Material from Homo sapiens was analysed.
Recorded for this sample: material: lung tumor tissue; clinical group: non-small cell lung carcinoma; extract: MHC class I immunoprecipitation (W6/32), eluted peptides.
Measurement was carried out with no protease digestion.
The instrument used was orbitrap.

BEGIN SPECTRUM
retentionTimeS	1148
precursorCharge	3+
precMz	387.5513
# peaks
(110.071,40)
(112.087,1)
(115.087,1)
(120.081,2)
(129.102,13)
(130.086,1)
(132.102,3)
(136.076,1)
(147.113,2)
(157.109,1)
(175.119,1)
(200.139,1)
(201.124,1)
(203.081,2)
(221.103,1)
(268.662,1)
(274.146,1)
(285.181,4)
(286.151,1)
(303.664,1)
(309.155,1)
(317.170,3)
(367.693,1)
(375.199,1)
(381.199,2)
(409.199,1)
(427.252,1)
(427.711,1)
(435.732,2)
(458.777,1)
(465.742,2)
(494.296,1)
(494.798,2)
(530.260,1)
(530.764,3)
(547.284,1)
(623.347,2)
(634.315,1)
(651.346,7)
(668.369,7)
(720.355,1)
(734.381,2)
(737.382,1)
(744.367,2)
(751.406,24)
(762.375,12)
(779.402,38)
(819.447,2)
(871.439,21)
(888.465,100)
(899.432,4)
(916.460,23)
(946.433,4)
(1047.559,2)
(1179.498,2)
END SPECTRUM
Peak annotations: {"132.102": "y1", "157.109": "b2 2+", "427.252": "b3", "651.346": "b5", "779.402": "b6", "916.460": "b7", "547.284": "b4-NH3", "274.146": "b4-NH3 2+", "634.315": "b5-NH3", "317.170": "b5-H2O 2+", "762.375": "b6-NH3", "381.199": "b6-H2O 2+", "899.432": "b7-NH3", "623.347": "a5", "751.406": "a6", "888.465": "a7", "110.071": "imm(H)", "112.087": "imm(R-NH3)"}
Best candidate: RRNHSQHIL
Match probability: 99%
Other possibilities: none found
Modified residues: none | Formula: C48H81N21O13 | Calculated mass: 1159.6323 Da | Mass error: -0.2 ppm | Share of listed intensity explained: 74% | Bond coverage: 6 of 8 | From protein: Rho GTPase-activating protein 15 (ARHGAP15, Q53QZ3) | Organism: Homo sapiens | Measured neutral mass: 1159.632 Da